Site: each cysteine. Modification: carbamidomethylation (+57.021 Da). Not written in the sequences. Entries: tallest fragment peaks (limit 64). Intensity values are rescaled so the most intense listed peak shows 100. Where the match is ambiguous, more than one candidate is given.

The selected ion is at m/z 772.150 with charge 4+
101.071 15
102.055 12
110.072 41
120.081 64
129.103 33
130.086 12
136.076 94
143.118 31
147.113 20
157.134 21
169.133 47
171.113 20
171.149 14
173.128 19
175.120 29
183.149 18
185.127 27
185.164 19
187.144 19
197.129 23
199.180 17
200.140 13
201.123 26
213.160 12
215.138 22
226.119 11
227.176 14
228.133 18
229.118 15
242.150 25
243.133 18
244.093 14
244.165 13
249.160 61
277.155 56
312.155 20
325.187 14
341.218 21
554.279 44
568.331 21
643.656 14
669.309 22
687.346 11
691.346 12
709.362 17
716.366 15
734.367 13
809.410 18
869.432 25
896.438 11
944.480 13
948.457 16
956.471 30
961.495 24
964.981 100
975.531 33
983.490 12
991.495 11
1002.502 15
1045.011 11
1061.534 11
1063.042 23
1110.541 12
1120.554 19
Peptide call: LYLEGTGINPVPVDLHEQQLSLN[Deamidated]QHNR
Estimated confidence: likely
Competing matches: LYLEGTGINPVPVDLHEQQLSLNQHN[Deamidated]R [long shot]
The fragments leave the site open.
Protein: NAD kinase 2, mitochondrial (NADK2, Q4G0N4) | Residues: 224-250 | Precursor neutral mass: 3084.571 Da
Marked peaks (best match): y_16(2+) (964.981); immonium Y (136.076); a_2 (249.160); b_2 (277.155); PV-28 internal (169.133); y_4 (554.279); immonium H (110.072); GI-28 internal (143.118); y_16-17(2+) (956.471); y_1 (175.120); LS internal (201.123); y_7 (869.432); QL internal (242.150); b_9 (961.495); y_18(2+) (1063.042); PV internal (197.129); y_5 (669.309); LE-28 internal (215.138); GI internal (171.113); PVD internal (312.155); LS-28 internal (173.128); y_13(2+) (809.410); IN internal (228.133); LE internal (243.133); DL internal (229.118); b_7-18 (716.366); immonium Q (101.071); INP internal (325.187); y_16(3+) (643.656); N[Deamidated]Q internal (244.093); IN-28 internal (200.140); b_9-17 (944.480); b_7 (734.367); PVDLHE internal (691.346); immonium E (102.055); y_26(3+) (991.495)

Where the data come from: Sample: Homo sapiens. The sample: material: prostate tissue, FFPE radical prostatectomy; method: Super-SILAC spike-in standard, Q Exactive; extract: whole cell protein extract, FASP digest, SAX fractionation. Proteins were cut into peptides with trypsin. Fragmentation = HCD.